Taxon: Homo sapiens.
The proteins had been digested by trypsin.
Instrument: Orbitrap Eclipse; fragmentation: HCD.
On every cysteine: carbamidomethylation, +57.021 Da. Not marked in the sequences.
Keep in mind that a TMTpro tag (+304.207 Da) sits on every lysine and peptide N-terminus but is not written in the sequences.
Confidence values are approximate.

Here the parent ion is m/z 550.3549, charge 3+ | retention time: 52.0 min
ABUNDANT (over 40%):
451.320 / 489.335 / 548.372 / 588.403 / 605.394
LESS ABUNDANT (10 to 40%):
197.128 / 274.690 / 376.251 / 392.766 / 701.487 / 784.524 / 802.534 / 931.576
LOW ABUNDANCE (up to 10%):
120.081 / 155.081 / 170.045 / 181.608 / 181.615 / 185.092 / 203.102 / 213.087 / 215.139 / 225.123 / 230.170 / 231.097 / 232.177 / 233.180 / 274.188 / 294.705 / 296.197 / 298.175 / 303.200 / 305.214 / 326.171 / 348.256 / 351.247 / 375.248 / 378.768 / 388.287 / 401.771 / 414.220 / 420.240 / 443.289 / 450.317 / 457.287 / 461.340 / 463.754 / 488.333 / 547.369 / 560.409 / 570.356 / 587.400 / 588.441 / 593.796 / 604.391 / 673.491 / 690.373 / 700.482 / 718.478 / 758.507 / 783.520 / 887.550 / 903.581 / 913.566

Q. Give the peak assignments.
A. 451.320: y1, 548.372: y2, 274.690: y2(2+), 605.394: y3, 303.200: y3(2+), 718.478: y4, 376.251: b1, 489.335: b2, 588.403: b3, 701.487: b4, 802.534: b5, 931.576: b6, 784.524: b5-18, 913.566: b6-18, 348.256: a1, 461.340: a2, 560.409: a3, 673.491: a4, 903.581: a6, 155.081: int. GP, 197.128: int. LT-18, 203.102: int. TE-28, 213.087: int. TE-18, 215.139: int. LT, 231.097: int. TE, 305.214: tag ion

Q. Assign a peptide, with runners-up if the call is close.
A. {"ALVLTEIGPK": "99%"}